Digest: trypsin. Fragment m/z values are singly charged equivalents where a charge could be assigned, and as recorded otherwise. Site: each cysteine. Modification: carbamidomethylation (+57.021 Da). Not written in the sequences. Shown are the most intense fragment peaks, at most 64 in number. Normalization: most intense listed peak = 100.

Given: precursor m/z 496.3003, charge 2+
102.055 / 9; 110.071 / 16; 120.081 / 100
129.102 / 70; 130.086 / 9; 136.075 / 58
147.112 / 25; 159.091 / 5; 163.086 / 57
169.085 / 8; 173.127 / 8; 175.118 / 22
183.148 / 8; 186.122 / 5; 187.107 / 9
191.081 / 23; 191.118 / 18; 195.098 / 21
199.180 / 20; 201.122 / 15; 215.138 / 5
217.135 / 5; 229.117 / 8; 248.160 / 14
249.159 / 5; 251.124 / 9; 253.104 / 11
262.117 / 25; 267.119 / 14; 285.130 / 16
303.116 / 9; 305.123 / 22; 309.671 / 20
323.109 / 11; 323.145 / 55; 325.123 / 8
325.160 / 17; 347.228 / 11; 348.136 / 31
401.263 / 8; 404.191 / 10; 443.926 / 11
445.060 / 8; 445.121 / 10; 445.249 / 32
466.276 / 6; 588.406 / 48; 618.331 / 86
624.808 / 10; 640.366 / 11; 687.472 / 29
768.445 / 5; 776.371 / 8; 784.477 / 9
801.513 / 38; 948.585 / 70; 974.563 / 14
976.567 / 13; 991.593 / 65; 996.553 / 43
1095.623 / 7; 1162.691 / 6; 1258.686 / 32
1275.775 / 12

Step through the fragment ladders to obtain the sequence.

The neutral mass is 990.586 Da for the 2+ precursor at m/z 496.3003.

From the C-terminus, the y series, with water plus one proton (19.018) as its origin:
y1 147.112: +128.094 = K
y2 248.160: +101.048 = T
y3 347.228: +99.068 = V
y5 588.406: +241.178 = a gap that fits K + L/I (order open)
y6 687.472: +99.066 = V
y7 801.513: +114.041 = N
Difference between MH+ and the last y ion: 190.08 = F with the terminal +43.01

From a start of one proton (1.007), the b ions read from the N-terminal end:
b1 191.081: +190.074 = F with the terminal +43.01
b2 305.123: +114.042 = N
b3 404.191: +99.068 = V

Putting the steps together: [Carbamyl]-FNV(241.178 Da)VTK. This is not a full sequence.

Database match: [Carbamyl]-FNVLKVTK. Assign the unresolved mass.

241.178: LK, 241.179 by calculation
Peptide mass: 990.586 Da (calculated).

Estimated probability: 0.85
Fragment assignments: 120.08 is imm. F; 129.10 is y1-18; 991.59 is precursor; 163.09 is a1; 588.41 is y5; 801.51 is y7; 687.47 is y6; 147.11 is y1; 191.08 is b1; 305.12 is b2; 248.16 is y2; 347.23 is y3; 404.19 is b3; 130.09 is y1-17; 401.26 is y7(2+)